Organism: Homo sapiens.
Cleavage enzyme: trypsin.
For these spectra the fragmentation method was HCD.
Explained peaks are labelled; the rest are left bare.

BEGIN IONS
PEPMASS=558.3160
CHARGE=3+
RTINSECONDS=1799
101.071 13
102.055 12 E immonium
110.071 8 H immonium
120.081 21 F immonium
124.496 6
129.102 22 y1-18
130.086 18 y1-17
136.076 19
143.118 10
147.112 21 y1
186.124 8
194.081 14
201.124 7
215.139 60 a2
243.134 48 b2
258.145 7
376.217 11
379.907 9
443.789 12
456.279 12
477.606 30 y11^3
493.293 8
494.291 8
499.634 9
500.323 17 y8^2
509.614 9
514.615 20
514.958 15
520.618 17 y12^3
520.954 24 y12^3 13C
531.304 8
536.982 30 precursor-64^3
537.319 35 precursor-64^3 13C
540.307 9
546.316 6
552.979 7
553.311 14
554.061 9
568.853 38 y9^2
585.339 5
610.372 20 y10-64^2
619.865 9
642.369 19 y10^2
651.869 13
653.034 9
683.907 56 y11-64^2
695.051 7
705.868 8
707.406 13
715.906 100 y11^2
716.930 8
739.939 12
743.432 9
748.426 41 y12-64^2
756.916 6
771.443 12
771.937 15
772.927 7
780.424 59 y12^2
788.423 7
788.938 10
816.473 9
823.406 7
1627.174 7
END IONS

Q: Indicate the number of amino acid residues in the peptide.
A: It contains 13 residues.

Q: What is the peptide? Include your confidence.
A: LEFM[+15.9949]HILTRVNRK, very high